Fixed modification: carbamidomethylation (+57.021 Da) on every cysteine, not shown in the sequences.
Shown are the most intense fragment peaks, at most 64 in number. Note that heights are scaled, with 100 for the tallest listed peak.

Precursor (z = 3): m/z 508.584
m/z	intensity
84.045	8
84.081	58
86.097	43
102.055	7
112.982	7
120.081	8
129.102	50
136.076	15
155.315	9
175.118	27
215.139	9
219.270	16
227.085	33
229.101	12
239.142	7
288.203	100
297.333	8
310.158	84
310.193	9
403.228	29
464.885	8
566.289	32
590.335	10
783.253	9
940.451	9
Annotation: none made
Best candidate: unassigned

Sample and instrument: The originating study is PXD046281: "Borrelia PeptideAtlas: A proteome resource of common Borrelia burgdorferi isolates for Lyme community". Sample source (organism): Borreliella burgdorferi.